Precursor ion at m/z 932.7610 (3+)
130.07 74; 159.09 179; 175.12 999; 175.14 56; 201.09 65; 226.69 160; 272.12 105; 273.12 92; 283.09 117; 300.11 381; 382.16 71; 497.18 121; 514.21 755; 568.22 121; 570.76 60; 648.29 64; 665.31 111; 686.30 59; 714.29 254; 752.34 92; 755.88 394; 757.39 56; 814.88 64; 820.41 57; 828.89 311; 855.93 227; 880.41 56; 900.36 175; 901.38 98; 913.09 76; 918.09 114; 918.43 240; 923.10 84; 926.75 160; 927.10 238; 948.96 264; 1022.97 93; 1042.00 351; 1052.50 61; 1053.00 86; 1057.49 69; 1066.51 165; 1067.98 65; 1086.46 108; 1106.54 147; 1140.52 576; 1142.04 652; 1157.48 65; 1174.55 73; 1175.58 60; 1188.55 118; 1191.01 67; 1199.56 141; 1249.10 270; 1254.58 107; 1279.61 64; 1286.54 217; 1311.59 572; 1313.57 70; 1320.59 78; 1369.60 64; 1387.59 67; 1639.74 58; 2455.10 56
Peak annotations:
159.09  imm(W)
175.12  y1
201.09  internal-AE
272.12  a2
273.12  y2-NH3
283.09  b2-NH3
300.11  b2
382.16  b3-NH3
497.18  b4-NH3
514.21  b4
568.22  b5-NH3
570.76  y9^2
648.29  y5-NH3
665.31  y5
686.30  a6
714.29  b6
752.34  y6
755.88  y12^2
820.41  y13^2
828.89  b13^2
855.93  y14^2
880.41  y7
926.75  p-H2O^3
927.10  p-NH3^3
948.96  y15^2
1022.97  b16^2
1042.00  y16^2
1057.49  b17-H2O^2
1066.51  b17^2
1086.46  b8
1106.54  y17^2
1140.52  y9
1142.04  y18^2
1157.48  b9
1188.55  b19^2
1199.56  y19^2
1249.10  y20^2
1279.61  y10-NH3
1286.54  b10
1311.59  b21^2
1387.59  b11
1639.74  b13-NH3
Likeliest peptide: C(pyrocam)RVDAEWWAETLRPYQSPFMDR - 75%
Measured neutral mass: 2795.261 Da

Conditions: The sample was sourced from Homo sapiens. The study asks how G-quadruplex structures in core promoter DNA influence transcription by identifying nuclear proteins that bind a biotin-labeled G4-forming core promoter DNA. Pull-downs with HEK293T nuclear extract were done with or without the G4-stabilizing ligand TMPyP4 (20 µM). Sample details: strain: HEK293T; material: nuclear extract; extract: pull-down with biotinylated G4-containing core promoter DNA; treatment: vehicle (DMSO). Proteins were cut into peptides with trypsin. The measurements used Orbitrap Exploris 480 as the mass spectrometer and HCD for fragmentation.